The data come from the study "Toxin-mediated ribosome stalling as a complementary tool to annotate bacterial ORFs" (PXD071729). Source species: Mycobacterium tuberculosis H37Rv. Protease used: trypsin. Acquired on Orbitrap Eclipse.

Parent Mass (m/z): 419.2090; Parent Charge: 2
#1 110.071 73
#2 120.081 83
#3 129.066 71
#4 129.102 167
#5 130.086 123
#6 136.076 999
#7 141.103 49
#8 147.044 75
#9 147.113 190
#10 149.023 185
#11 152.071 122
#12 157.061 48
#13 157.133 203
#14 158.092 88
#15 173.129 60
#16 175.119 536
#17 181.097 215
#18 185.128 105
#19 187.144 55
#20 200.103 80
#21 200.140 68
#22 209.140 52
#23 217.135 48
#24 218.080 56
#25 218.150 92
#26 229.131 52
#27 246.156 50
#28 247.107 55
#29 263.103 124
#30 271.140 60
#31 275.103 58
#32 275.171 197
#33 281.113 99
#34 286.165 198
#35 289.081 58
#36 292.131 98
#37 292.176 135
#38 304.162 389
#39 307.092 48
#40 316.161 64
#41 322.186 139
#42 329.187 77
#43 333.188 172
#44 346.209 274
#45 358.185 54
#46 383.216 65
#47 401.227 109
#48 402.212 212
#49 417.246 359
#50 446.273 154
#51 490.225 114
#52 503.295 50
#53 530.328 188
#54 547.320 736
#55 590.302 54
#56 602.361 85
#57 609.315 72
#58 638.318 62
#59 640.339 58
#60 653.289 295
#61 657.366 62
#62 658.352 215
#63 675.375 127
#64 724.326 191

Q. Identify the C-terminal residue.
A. R = arginine.

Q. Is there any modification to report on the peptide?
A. None to report.

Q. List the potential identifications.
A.
* LAYADER, probability 95%

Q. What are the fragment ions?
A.
136.076	imm. Y
175.119	y1
304.162	y2
653.289	y5
157.133	a2
724.326	y6
490.225	y4
185.128	b2
158.092	y1-NH3
Probably mixed in: YQTLSAR [z=2] - y2 246.156, b2 292.131, y3 333.188, y4 446.273, y5 547.320, y6 675.375